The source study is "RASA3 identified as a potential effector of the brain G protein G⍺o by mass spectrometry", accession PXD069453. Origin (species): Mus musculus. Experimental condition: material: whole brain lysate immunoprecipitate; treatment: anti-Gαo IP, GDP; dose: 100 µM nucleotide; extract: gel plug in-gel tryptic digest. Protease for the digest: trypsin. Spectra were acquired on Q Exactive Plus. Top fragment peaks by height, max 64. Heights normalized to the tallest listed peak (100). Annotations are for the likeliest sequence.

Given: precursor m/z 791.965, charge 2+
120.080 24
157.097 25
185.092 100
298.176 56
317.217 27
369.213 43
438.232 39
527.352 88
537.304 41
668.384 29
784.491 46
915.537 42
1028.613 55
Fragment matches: a2 157.097, b2 185.092, b3 298.176, y3 317.217, b4 369.213, b5-H2O 438.232, y5 527.352, b6-H2O 537.304, y8 784.491, y9 915.537, y10 1028.613
Proposed sequence: [Delta:H(2)C(2)]-SALASVIMGLSPILGK
Confidence: fairly high
Theoretical neutral mass: 1581.9164 Da
Backbone bonds with an ion: 8 of 15
Protein match: Serine/threonine-protein phosphatase 2A 65 kDa regulatory subunit A alpha isoform (Ppp2r1a, Q76MZ3)
Organism: Mus musculus
Precursor neutral mass: 1581.915 Da